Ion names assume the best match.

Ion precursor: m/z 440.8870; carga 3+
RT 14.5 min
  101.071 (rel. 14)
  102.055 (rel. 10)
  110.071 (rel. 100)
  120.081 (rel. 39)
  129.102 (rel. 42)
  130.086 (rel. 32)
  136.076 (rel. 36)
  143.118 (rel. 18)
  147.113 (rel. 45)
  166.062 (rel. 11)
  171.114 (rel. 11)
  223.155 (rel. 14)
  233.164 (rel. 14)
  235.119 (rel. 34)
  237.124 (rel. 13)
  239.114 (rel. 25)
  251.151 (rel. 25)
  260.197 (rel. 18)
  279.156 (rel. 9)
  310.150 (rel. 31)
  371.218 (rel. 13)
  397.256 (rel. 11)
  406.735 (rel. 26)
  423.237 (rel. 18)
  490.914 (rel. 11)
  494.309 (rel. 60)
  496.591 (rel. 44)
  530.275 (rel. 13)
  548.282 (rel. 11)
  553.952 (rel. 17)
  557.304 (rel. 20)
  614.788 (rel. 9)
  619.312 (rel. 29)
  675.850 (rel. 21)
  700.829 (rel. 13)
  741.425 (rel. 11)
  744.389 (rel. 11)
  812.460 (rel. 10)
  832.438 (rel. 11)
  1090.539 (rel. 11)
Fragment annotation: y1 147.11; y5 557.30; y5^2 279.16; y7 741.43; y7^2 371.22; y8 812.46; y8^2 406.74; y1-H2O 129.10; y1-NH3 130.09; y10-NH3^2 530.28; a1 102.06; int. HAT 310.15; int. IHAT 423.24; immonium H 110.07; immonium Y 136.08
ID: EDTYAAIHATTK
How sure: highly likely, 90%
Mass error: +2.6 ppm
Matched intensity: 46%
Protein match: N-acetylglucosamine kinase (Celly_2599, F0R9S1)
Position in protein: 95-106
Taxon: Cellulophaga lytica
Residues the ladder does not order: E1-Y4, A6-I7, H8-T11

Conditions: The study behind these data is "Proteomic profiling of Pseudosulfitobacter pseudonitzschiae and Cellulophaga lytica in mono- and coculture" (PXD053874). Species in the dataset: Cellulophaga lytica and Pseudosulfitobacter pseudonitzschiae. Conditions of this sample: material: cells from agar colonies; medium: RMAR agar (1.2% agar). For digestion, trypsin was used. Note that the data were acquired on Orbitrap Exploris 480 with HCD fragmentation.